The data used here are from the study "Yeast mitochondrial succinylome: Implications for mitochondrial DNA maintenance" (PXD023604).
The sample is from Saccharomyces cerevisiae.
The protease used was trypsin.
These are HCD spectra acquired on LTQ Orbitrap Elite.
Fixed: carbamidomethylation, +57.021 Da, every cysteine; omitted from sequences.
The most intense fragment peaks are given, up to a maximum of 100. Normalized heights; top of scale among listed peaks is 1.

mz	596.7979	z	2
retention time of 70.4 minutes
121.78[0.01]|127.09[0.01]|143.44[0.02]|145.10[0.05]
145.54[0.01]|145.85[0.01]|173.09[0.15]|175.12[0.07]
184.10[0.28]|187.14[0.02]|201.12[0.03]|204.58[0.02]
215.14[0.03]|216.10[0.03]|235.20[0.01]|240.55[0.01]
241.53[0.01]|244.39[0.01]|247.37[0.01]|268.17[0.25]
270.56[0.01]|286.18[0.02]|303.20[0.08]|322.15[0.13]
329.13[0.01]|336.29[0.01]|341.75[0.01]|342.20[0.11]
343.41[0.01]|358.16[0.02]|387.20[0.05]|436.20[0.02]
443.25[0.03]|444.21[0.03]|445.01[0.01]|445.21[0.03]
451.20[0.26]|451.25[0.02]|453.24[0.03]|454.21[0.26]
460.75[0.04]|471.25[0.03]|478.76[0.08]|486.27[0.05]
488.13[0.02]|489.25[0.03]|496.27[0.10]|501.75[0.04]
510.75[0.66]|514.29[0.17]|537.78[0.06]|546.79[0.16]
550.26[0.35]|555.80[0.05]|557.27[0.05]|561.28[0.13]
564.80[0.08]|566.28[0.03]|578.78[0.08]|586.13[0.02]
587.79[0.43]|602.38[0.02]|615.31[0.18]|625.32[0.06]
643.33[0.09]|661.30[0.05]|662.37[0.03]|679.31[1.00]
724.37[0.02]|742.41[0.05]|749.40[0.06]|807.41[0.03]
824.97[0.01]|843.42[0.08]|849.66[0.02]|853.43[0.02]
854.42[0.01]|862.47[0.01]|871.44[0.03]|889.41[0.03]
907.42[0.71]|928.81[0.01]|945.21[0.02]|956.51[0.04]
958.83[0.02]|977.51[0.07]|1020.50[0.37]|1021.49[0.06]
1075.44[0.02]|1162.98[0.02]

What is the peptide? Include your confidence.
ATLK[+100.0160]EVEM[+15.9949]R, 90%

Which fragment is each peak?
145.10 = a(2); 173.09 = b(2); 175.12 = y(1); 187.14 = int. TL-CO; 215.14 = int. TL; 268.17 = b(3)-H2O; 286.18 = b(3); 322.15 = y(2); 342.20 = int. LK[+100.0160]; 358.16 = int. K[+100.0160]E; 387.20 = y(3)-CH4SO; 443.25 = int. TLK[+100.0160]; 445.21 = y(6)-H2O++; 451.20 = y(3); 453.24 = int. LK[+100.0160]E-H2O; 454.21 = y(6)++; 471.25 = int. LK[+100.0160]E; 478.76 = y(7)-CH4SO++; 496.27 = b(4)-H2O; 501.75 = y(7)-H2O++; 510.75 = y(7)++; 514.29 = b(4); 550.26 = y(4); 561.28 = y(8)++; 587.79 = parent-H2O++; 615.31 = y(5)-CH4SO; 625.32 = b(5)-H2O; 643.33 = b(5); 661.30 = y(5)-H2O; 679.31 = y(5); 742.41 = b(6); 843.42 = y(6)-CH4SO; 853.43 = b(7)-H2O; 871.44 = b(7); 889.41 = y(6)-H2O; 907.42 = y(6); 1020.50 = y(7)

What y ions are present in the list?
y1, y2, y3, y4, y5, y6, y7 and y8.

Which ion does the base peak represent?
At m/z 679.31 the ion is y(5), which denotes the last 5 residues (EVEMR), charge 1+.

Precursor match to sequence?
The error is +0.6 ppm, given a calculated m/z of 596.7975.

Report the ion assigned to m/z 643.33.
Peak m/z 643.33 -> b(5): the first 5 residues (ATLKE), charge 1+.